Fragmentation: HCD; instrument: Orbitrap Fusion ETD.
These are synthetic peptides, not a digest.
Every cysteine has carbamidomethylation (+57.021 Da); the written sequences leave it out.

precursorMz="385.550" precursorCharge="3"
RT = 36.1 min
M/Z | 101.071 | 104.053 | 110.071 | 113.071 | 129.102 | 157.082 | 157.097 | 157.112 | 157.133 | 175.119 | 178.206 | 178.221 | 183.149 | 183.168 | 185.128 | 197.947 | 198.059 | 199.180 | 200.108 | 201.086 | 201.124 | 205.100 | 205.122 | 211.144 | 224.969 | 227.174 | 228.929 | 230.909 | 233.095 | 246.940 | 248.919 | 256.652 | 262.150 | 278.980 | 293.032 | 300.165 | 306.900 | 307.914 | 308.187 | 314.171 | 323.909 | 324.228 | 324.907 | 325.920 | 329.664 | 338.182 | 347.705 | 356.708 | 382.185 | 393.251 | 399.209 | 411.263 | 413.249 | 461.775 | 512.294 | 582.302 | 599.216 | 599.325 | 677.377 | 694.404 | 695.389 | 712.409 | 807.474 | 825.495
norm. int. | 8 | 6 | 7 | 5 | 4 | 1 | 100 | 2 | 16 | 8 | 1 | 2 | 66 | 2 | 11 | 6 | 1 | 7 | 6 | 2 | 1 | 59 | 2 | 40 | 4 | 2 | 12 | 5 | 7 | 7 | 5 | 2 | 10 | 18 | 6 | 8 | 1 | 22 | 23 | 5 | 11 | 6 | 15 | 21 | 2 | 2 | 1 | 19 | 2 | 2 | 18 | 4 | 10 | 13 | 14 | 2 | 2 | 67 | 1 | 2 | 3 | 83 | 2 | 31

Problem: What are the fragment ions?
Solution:
ion	m/z
y1 +R	175.119
y2 +S	262.150
y3 +H	399.209
y3(2+)	200.108
y4 +L	512.294
y4(2+)	256.652
y5 +S	599.325
y5(2+)	300.165
y6 +L	712.409
y6(2+)	356.708
y7 +L	825.495
y7(2+)	413.249
y8(2+) +P	461.775
y8(3+)	308.187
b2 +TM	233.095
y1-H2O	157.112
y3-NH3	382.185
y5-NH3	582.302
y6-H2O	694.404
y6-NH3	695.389
y6-H2O(2+)	347.705
a2	205.100
PL-CO internal	183.149
LL-CO internal	199.180
LS internal	201.124
PL internal	211.144
LL internal	227.174
PLL internal	324.228
SLH internal	338.182
PLLS internal	411.263
immonium M	104.053
immonium H	110.071

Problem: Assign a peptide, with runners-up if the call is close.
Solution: TMPLLSLHSR - 0.99